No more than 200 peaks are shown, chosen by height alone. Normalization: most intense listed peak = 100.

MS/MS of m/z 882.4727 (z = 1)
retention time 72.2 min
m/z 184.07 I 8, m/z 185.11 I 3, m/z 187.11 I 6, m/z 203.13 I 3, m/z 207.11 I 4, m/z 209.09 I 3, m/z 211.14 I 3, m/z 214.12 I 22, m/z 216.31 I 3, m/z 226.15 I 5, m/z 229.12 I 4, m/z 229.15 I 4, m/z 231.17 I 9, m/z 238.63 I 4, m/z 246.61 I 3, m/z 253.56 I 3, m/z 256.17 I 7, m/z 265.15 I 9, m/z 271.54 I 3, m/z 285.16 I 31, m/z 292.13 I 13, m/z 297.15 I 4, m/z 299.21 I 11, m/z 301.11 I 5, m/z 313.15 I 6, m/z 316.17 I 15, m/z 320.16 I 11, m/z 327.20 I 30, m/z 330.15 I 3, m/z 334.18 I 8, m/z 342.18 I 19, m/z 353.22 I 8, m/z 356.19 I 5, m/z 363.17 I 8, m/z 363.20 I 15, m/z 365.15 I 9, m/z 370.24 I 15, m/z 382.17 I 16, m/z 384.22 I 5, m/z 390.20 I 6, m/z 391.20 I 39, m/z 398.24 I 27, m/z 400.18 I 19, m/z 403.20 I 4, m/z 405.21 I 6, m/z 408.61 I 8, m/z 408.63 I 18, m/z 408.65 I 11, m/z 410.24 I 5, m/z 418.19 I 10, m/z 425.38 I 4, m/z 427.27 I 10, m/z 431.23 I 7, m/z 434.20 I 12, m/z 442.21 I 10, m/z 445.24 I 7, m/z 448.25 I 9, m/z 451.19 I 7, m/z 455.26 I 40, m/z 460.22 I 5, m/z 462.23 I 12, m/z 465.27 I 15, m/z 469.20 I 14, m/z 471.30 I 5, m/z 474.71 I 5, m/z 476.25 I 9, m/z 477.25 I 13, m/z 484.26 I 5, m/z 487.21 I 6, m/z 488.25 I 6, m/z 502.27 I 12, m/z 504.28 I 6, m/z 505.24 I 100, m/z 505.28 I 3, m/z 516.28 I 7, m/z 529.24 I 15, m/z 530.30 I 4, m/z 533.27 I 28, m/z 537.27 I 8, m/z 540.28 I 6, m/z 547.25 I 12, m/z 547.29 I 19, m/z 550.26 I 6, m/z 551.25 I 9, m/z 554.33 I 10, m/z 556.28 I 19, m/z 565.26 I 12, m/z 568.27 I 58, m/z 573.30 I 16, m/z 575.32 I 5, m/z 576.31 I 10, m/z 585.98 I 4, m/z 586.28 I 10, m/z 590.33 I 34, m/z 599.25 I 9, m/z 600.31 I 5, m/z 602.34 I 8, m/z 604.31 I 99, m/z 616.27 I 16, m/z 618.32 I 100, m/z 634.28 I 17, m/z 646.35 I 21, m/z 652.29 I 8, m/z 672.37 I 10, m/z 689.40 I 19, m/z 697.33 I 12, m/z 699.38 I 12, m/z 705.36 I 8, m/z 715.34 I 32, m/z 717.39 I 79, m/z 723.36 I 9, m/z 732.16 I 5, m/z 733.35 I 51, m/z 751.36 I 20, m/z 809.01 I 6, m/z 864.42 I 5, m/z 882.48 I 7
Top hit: AAAIAGYVF
Conf.: 99%
PTMs: none; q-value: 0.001; Protein match: CD63 antigen (CD63, P08962); Protein positions: 99-107; Organism: Homo sapiens; Order taken from the database: none
Identified fragments: 265.15 y2, 556.28 y5, 214.12 b3, 327.20 b4, 398.24 b5, 455.26 b6, 618.32 b7, 717.39 b8, 600.31 b7-H2O, 699.38 b8-H2O, 299.21 a4, 370.24 a5, 427.27 a6, 590.33 a7, 689.40 a8, 256.17 AAI internal, 292.13 AGY internal, 320.16 GYV internal, 391.20 AGYV internal, 405.21 IAGY internal

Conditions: Species in the dataset: Homo sapiens and Human immunodeficiency virus 1. Experimental condition: strain: CD4.221-C*12:02; material: B lymphoblastoid cells; treatment: HIV-1 NL4-3 PolV472A infection; genotype: virus Pol V472A mutant; time: 3 days post infection; extract: HLA class I peptides (W6/32 immunoprecipitation); fraction: odd fraction pool. Protease digestion: not performed. For these measurements the instrument was Q Exactive HF.